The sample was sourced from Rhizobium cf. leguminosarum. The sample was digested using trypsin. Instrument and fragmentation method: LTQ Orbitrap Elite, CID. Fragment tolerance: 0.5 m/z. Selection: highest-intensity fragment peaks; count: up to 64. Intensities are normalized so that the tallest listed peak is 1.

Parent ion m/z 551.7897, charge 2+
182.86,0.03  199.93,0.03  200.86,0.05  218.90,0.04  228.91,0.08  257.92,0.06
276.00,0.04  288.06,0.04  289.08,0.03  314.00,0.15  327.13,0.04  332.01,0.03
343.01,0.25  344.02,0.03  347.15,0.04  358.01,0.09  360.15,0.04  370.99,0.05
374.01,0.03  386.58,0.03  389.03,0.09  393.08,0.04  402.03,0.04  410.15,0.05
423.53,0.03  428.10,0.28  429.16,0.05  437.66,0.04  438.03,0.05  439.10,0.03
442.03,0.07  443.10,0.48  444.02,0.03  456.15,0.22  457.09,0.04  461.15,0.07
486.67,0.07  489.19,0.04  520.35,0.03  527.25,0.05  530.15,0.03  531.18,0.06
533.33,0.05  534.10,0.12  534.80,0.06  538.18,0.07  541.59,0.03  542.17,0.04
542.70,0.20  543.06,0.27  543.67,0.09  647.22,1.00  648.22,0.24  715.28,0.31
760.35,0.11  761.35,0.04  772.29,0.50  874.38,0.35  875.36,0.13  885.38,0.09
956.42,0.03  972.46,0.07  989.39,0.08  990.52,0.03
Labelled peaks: 276.00 -> y2, 347.15 -> y3, 461.15 -> y4, 647.22 -> y6, 760.35 -> y7, 874.38 -> y8, 437.66 -> y8 2+, 989.39 -> y9, 228.91 -> b2, 343.01 -> b3, 456.15 -> b4, 956.42 -> b9, 443.10 -> y4-H2O, 530.15 -> y5-H2O, 531.18 -> y5-NH3, 972.46 -> y9-NH3, 538.18 -> b5-NH3, 428.10 -> a4, 527.25 -> a5, 542.70 -> p-H2O 2+, 444.02 -> y4-H2O 13C, 457.09 -> b4 13C, 648.22 -> y6 13C, 761.35 -> y7 13C, 875.36 -> y8 13C, 990.52 -> y9 13C
Putative IDs:
1. IDNIVSNAEK (99%)
Mods: none; Formula: C46H79N13O18; Mass error: -1.6 ppm; Matched intensity: 58%; Cleavages seen: 8 of 9; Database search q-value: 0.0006; Precursor neutral mass: 1101.565 Da; Residues whose order the peaks leave open: V5-S6